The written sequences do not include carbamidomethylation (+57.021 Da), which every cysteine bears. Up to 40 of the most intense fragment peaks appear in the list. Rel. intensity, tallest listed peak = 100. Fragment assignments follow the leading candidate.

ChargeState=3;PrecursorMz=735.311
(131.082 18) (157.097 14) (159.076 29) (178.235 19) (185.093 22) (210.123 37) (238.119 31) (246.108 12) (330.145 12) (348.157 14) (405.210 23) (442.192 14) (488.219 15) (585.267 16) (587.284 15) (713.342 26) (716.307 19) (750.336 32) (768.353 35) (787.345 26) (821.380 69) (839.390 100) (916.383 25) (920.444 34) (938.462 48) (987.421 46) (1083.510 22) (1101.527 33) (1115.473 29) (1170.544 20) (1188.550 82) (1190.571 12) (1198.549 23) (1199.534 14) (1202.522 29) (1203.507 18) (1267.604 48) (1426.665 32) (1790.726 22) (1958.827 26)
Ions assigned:
131.08	a_2
159.08	b_2
246.11	b_3
442.19	internal-PASGE
585.27	y_5
716.31	y_6
787.35	y_7
916.38	y_8
987.42	y_9
1115.47	y_11
1202.52	y_12
1790.73	y_17
1958.83	y_19
Candidate peptides: {"SASPASGEWESGAAEAMEHGDK": 0.90}
Monoisotopic mass: 2202.9124 Da
Share of listed intensity explained: 27%
Bond coverage: 10 of 21
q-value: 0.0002
Taxon: Trichoplusia ni
Neutral mass: 2202.911 Da

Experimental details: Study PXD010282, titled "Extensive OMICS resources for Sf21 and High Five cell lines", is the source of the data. Organisms in this study: Spodoptera frugiperda and Trichoplusia ni. Recorded for this sample: strain: High Five; material: cells; extract: tryptic peptides, high pH reversed-phase prefractionated; method: MaxQuant Andromeda peak list, HCD FTMS. The sample was digested using trypsin. The peak lists were processed by MaxQuant, which moves fragments of known charge to their 1+ m/z.